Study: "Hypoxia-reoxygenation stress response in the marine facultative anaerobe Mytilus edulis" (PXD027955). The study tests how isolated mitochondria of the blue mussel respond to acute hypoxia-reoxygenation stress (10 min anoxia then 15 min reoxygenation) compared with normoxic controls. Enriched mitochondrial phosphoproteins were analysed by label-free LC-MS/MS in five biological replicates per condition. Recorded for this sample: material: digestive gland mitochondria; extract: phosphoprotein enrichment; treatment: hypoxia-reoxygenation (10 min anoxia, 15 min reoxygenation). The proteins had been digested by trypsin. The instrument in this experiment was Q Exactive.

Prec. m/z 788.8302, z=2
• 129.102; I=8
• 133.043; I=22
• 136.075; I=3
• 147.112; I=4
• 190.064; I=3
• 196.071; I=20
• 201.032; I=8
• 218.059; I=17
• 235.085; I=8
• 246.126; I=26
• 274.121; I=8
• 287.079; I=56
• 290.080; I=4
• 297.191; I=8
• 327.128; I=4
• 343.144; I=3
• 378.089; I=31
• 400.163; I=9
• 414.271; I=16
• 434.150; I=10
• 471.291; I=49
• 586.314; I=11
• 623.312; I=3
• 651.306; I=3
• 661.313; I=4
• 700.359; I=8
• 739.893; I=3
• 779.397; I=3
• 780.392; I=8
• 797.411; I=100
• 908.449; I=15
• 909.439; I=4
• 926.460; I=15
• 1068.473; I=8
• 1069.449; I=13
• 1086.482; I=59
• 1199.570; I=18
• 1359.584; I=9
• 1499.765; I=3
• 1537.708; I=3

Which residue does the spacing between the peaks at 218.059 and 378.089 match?
The gap amounts to 160.030; the matching residue is cysteine (C) with carbamidomethylation at residue mass 160.031.

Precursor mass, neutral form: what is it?
Using (m/z − 1.00728) × 2, the mass is 1575.646 Da.

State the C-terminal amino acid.
Lysine, symbol K.

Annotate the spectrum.
147.112 → y1
414.271 → y4
471.291 → y5
586.314 → y6
700.359 → y7
797.411 → y8
926.460 → y9
1086.482 → y10
1199.570 → y11
1359.584 → y12
218.059 → b2
378.089 → b3
129.102 → y1-H2O
779.397 → y8-H2O
780.392 → y8-NH3
908.449 → y9-H2O
1068.473 → y10-H2O
1069.449 → y10-NH3
190.064 → a2
246.126 → internal-C[+57.0215]I-CO
274.121 → internal-C[+57.0215]I
290.080 → internal-C[+57.0215]E
327.128 → internal-PND
434.150 → internal-C[+57.0215]C[+57.0215]I
133.043 → imm C(cam)

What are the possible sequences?
GC[+57.0215]C[+57.0215]IC[+57.0215]EPNDGPGIK 0.99

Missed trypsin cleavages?
Missed sites: 0.